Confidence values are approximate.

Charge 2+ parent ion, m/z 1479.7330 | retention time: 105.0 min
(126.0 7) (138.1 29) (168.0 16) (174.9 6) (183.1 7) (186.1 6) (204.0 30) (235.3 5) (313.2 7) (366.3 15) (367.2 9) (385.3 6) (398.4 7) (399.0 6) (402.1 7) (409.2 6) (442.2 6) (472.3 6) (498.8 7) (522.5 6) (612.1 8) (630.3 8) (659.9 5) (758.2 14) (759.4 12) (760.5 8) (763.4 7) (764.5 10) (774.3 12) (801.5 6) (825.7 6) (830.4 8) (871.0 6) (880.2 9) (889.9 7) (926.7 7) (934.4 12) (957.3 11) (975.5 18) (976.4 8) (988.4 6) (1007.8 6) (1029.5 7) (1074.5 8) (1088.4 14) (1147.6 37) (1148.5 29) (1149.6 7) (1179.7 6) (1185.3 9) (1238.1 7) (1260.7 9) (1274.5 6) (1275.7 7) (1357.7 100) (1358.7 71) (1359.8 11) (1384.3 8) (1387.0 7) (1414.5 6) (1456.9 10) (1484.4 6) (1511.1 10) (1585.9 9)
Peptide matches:
#1 VSTAAAEETDIDAVEVPLPGNDILEFSR | confident
Modifications: none; Elemental formula: C128H204N32O48; Error: +0.3 ppm; Bonds covered: 12 of 27; Protein match: Carboxyl-terminal PDZ ligand of neuronal nitric oxide synthase protein (Nos1ap, Q9D3A8); Location: 203-230; Species: Mus musculus; Neutral mass: 2957.451 Da; Order not fixed by the main ion series: V1-E7, T9-D10, D12-A13, P19-D22, I23-E25, F26-R28
Peak identities:
409.2: y3
630.3: b7
759.4: b8
760.5: b8 13C
764.5: y6
957.3: b10-H2O
975.5: b10
976.4: b10 13C
1088.4: b11
1147.6: y10
1148.5: y10 13C
1260.7: y11
1274.5: b13
1357.7: y12
1358.7: y12 13C
1456.9: y13
1585.9: y14

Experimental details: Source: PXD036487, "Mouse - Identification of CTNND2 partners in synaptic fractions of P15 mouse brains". The origin of the sample is Mus musculus. Experimental condition: strain: Swiss; material: brain synaptic membrane fraction; time: postnatal day 15. Protease for the digest: trypsin. Fragmentation: HCD; instrument: Orbitrap Fusion. Fragment m/z values are accurate only to about 0.5.